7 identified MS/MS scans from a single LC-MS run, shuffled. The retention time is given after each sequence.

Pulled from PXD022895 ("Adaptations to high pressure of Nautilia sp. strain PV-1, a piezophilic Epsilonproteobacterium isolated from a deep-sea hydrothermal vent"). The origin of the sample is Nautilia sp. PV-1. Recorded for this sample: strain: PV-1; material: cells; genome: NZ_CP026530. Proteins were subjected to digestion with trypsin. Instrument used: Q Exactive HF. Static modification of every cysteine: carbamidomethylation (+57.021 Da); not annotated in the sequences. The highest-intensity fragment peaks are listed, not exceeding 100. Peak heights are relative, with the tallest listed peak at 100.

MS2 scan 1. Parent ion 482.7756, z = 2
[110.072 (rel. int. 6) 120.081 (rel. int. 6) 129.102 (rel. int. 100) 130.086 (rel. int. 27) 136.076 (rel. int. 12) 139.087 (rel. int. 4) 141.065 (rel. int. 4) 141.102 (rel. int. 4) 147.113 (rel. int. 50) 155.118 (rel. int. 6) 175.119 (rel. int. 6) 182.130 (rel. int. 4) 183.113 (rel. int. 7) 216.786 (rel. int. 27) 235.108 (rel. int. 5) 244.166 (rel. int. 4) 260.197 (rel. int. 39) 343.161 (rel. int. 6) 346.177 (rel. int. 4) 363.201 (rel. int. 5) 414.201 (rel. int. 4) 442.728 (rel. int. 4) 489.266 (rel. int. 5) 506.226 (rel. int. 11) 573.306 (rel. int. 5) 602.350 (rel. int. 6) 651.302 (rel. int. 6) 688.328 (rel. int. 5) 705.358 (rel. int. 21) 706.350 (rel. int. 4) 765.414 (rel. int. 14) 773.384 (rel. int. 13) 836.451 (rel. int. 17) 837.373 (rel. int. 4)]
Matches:
1. KAYLNDIK: 99%
Peak assignments: 129.102 (y_1-H2O), 130.086 (y_1-NH3), 136.076 (imm Y), 147.113 (y_1), 182.130 (b_2-H2O), 183.113 (b_2-NH3), 235.108 (int(AY)), 260.197 (y_2), 343.161 (int(LND)), 346.177 (b_3-NH3), 363.201 (b_3), 489.266 (y_4), 506.226 (int(YLND)), 573.306 (b_5-NH3), 602.350 (y_5), 688.328 (b_6-NH3), 705.358 (b_6), 765.414 (y_6), 836.451 (y_7)
Recorded at 44.7 min

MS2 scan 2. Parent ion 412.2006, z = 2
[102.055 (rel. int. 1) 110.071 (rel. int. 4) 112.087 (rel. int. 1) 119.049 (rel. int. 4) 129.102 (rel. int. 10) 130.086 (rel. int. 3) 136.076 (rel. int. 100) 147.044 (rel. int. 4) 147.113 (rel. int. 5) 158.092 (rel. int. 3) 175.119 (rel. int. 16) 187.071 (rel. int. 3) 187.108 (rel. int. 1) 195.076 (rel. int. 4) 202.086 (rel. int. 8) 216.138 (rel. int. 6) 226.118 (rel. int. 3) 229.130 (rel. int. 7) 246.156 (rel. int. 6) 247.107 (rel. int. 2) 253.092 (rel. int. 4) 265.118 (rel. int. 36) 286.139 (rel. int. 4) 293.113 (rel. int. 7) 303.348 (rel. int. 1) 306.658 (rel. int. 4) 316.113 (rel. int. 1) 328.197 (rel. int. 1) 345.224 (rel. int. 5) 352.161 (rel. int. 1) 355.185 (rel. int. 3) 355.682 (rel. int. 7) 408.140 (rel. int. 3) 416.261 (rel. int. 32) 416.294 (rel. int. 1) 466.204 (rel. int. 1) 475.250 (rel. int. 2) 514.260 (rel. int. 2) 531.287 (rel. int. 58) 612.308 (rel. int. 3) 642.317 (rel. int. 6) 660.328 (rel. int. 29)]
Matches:
1. YEDAVAR: 99%
Peak assignments: 102.055 (imm E), 112.087 (imm R-NH3), 136.076 (imm Y), 158.092 (y_1-NH3), 175.119 (y_1), 187.071 (int(DA)), 229.130 (y_2-NH3), 246.156 (y_2), 265.118 (a_2), 286.139 (int(DAV)), 293.113 (b_2), 316.113 (int(EDA)), 328.197 (y_3-NH3), 345.224 (y_3), 408.140 (b_3), 416.261 (y_4), 514.260 (y_5-NH3), 531.287 (y_5), 642.317 (y_6-H2O), 660.328 (y_6)
Recorded at 30.6 min

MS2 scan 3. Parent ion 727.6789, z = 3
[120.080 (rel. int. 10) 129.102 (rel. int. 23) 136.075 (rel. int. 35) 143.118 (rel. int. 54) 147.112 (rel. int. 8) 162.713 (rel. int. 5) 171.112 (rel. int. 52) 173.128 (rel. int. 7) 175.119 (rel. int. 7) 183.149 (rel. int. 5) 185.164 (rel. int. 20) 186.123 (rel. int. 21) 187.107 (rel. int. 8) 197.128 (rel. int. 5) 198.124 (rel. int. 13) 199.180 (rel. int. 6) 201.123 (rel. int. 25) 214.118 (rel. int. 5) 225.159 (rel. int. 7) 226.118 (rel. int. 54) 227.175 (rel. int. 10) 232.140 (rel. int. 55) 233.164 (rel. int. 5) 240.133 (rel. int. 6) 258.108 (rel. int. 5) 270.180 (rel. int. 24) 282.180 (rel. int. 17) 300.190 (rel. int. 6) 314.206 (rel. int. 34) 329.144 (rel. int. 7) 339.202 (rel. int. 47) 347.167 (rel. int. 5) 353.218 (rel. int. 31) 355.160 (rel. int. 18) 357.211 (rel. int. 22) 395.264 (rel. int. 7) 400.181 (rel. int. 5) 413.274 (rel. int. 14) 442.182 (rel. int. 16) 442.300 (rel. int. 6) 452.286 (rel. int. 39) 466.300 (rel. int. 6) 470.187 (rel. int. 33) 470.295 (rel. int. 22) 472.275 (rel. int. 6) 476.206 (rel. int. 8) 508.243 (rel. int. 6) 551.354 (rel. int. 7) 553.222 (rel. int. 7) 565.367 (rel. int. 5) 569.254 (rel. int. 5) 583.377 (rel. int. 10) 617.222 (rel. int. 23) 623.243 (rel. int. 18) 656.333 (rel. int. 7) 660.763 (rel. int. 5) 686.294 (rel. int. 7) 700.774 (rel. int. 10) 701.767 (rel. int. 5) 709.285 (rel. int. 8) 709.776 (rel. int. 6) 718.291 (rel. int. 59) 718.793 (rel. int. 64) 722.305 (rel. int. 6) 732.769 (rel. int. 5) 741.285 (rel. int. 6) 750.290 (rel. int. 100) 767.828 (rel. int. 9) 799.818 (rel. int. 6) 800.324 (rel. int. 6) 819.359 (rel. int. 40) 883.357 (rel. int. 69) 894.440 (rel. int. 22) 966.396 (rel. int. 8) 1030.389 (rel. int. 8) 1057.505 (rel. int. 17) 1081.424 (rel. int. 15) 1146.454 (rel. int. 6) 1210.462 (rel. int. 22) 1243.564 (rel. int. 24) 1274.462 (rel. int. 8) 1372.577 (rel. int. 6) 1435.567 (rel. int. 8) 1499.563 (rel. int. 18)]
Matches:
1. GIVSIIVPQEDM[Oxidation]PYM[Oxidation]EDGR: 99%
Peak assignments: 136.075 (imm Y), 143.118 (a_2), 171.112 (b_2), 173.128 (int(SI-CO)), 175.119 (y_1), 187.107 (int(VS)), 197.128 (int(VP)), 198.124 (int(PQ-CO)), 199.180 (int(II-CO)), 201.123 (int(SI)), 226.118 (int(PQ)), 227.175 (int(II)), 232.140 (y_2), 258.108 (int(QE)), 270.180 (b_3), 282.180 (int(IVS-H2O)), 300.190 (int(IVS)), 314.206 (int(SII)), 339.202 (b_4-H2O), 347.167 (y_3), 355.160 (int(PQE)), 357.211 (b_4), 413.274 (int(IVSI)), 442.182 (y_7++), 442.300 (a_5), 452.286 (b_5-H2O), 470.187 (int(PQED)), 470.295 (b_5), 476.206 (y_4), 565.367 (b_6-H2O), 583.377 (b_6), 617.222 (int(PQEDM[Oxidation])), 623.243 (y_5), 701.767 (y_11++), 718.291 (y_12-CH4SO++), 718.793 (y_12-CH4SO++ 13C), 722.305 (y_6-CH4SO), 741.285 (y_12-H2O++), 750.290 (y_12++), 767.828 (y_13-CH4SO++), 799.818 (y_13++), 800.324 (y_13++ 13C), 819.359 (y_7-CH4SO), 883.357 (y_7), 966.396 (y_8-CH4SO), 1030.389 (y_8), 1081.424 (y_9-CH4SO), 1210.462 (y_10-CH4SO), 1274.462 (y_10), 1435.567 (y_12-CH4SO), 1499.563 (y_12)
Recorded at 125.9 min

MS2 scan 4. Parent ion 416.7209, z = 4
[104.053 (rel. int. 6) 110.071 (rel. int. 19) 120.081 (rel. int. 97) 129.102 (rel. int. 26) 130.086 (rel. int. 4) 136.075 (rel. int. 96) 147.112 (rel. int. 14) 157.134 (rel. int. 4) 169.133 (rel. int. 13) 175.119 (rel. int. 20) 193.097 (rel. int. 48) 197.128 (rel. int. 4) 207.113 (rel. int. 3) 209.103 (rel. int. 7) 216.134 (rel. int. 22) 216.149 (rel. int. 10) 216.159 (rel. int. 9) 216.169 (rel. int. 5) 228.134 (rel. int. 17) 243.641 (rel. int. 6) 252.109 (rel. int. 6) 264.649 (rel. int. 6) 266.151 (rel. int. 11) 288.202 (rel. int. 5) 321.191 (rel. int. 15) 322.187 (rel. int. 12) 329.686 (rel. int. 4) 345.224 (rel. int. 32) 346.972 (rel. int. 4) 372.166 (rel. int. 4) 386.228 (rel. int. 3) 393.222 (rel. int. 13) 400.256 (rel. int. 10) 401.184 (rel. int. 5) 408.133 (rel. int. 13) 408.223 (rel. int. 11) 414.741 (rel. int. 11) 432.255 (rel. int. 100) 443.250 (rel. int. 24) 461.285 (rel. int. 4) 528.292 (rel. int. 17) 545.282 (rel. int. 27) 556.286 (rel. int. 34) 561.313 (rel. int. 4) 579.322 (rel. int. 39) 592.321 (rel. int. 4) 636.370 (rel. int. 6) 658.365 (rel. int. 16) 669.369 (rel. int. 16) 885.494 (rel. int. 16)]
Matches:
1. MKDIAGYGGLIHNFK: 99%
Peak assignments: 104.053 (imm M), 110.071 (imm H), 120.081 (imm F), 129.102 (y_1-H2O), 130.086 (y_1-NH3), 136.075 (imm Y), 147.112 (y_1), 228.134 (int(GGL)), 329.686 (y_5++), 386.228 (y_6++), 408.223 (y_3), 414.741 (y_7++), 443.250 (y_8++), 545.282 (y_4), 658.365 (y_5), 885.494 (y_8)
Recorded at 104.2 min

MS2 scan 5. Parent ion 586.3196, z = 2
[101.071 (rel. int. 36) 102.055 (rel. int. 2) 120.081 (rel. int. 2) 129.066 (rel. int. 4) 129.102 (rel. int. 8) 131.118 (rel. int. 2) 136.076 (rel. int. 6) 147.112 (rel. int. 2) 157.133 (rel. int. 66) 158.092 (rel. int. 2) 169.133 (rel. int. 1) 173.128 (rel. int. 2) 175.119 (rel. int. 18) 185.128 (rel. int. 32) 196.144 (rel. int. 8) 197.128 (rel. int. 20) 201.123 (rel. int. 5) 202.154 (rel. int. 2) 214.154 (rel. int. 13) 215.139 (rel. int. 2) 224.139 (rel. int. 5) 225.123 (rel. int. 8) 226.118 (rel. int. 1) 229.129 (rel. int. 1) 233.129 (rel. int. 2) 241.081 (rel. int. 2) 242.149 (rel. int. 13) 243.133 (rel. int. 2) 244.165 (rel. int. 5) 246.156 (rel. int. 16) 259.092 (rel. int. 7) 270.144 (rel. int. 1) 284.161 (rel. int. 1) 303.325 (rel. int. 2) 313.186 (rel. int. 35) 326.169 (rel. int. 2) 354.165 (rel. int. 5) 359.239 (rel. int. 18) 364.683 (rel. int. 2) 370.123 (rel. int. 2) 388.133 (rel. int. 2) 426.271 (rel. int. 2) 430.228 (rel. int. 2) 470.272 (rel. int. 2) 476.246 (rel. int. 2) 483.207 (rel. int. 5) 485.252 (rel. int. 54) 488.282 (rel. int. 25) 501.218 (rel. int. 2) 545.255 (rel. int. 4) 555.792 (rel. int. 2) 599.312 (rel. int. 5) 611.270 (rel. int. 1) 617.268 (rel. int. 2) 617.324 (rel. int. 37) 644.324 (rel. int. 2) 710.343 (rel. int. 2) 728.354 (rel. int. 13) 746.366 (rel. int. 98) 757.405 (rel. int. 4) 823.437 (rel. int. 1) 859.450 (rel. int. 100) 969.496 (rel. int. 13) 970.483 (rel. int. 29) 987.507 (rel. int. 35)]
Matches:
1. ALQIEEELAR: 99%
Peak assignments: 101.071 (imm Q), 102.055 (imm E), 157.133 (a_2), 158.092 (y_1-NH3), 175.119 (y_1), 185.128 (b_2), 214.154 (int(LQ-CO)), 215.139 (int(IE-CO)), 225.123 (int(IE-H2O)), 229.129 (y_2-NH3), 241.081 (int(EE-H2O)), 242.149 (int(LQ)), 243.133 (int(IE)), 246.156 (y_2), 259.092 (int(EE)), 313.186 (b_3), 359.239 (y_3), 364.683 (y_6-H2O++), 370.123 (int(EEE-H2O)), 388.133 (int(EEE)), 426.271 (b_4), 430.228 (y_7++), 470.272 (y_4-H2O), 485.252 (y_8-H2O++), 488.282 (y_4), 501.218 (int(IEEE)), 599.312 (y_5-H2O), 617.324 (y_5), 728.354 (y_6-H2O), 746.366 (y_6), 859.450 (y_7), 969.496 (y_8-H2O), 970.483 (y_8-NH3), 987.507 (y_8)
Recorded at 96.9 min

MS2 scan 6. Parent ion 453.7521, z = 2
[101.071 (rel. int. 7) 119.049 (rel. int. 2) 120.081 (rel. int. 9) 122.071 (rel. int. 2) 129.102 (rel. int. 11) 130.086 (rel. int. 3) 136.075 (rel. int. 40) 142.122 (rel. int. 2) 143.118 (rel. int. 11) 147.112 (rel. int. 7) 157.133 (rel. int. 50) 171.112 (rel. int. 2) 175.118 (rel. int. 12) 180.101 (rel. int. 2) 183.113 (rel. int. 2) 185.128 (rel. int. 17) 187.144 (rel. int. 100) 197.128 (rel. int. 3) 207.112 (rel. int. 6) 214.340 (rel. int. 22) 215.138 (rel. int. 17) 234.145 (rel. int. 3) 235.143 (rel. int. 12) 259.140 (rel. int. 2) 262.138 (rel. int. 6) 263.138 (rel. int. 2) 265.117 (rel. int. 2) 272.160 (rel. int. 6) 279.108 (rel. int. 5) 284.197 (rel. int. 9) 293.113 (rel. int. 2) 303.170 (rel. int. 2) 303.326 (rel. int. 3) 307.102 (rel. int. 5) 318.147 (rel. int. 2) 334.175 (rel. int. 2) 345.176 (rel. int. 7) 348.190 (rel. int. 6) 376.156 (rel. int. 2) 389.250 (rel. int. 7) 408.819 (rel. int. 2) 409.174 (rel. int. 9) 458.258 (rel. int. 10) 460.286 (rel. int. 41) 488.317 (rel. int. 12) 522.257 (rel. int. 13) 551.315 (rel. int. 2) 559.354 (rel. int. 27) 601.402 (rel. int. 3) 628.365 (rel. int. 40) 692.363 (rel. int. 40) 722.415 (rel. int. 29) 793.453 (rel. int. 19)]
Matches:
1. TLGILM[Oxidation]DK: 99%
Peak assignments: 129.102 (y_1-H2O), 130.086 (y_1-NH3), 147.112 (y_1), 187.144 (a_2), 197.128 (b_2-H2O), 215.138 (b_2), 262.138 (y_2), 272.160 (b_3), 284.197 (int(LGI)), 345.176 (y_3-CH4SO), 409.174 (y_3), 458.258 (y_4-CH4SO), 522.257 (y_4), 628.365 (y_6-CH4SO), 692.363 (y_6)
Recorded at 74.5 min

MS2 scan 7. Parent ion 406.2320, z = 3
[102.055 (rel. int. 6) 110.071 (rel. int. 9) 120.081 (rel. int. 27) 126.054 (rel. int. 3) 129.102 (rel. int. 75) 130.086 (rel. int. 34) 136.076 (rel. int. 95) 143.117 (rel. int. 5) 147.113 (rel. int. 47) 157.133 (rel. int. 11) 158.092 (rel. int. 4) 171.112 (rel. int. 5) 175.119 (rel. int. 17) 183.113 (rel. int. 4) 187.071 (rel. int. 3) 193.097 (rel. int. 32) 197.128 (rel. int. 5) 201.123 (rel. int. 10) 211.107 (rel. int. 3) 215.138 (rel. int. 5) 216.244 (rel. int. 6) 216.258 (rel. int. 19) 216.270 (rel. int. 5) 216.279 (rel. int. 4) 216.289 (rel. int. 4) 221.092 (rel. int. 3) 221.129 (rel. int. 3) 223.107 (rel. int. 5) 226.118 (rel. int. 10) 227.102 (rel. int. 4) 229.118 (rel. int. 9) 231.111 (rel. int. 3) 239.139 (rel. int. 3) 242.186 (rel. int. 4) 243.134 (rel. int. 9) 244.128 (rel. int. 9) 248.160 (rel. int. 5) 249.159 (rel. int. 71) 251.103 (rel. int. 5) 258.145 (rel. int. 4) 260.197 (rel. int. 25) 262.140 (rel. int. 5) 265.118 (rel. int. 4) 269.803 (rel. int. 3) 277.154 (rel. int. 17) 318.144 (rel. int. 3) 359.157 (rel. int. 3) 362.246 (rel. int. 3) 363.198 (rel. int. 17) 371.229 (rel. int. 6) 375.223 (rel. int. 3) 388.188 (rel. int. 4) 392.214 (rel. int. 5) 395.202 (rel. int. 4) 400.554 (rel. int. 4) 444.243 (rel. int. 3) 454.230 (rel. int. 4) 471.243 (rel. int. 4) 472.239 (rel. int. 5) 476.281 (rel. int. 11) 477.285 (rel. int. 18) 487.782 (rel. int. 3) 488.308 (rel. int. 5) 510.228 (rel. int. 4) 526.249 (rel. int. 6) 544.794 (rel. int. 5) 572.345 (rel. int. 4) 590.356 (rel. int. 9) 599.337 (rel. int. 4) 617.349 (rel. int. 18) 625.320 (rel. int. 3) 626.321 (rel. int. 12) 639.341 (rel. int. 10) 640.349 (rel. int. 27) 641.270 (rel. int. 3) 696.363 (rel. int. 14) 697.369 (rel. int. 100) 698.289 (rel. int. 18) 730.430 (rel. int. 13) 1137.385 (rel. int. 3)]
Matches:
1. KDDKIEVEIK: 99%
Peak assignments: 102.055 (imm E), 129.102 (y_1-H2O), 130.086 (y_1-NH3), 147.113 (y_1), 226.118 (b_2-H2O), 227.102 (b_2-NH3), 242.186 (y_2-H2O), 244.128 (b_2), 260.197 (y_2), 359.157 (b_3), 371.229 (y_3-H2O), 400.554 (parent-NH3+++), 488.308 (y_4), 544.794 (y_9++), 599.337 (y_5-H2O), 617.349 (y_5), 730.430 (y_6)
Recorded at 50.3 min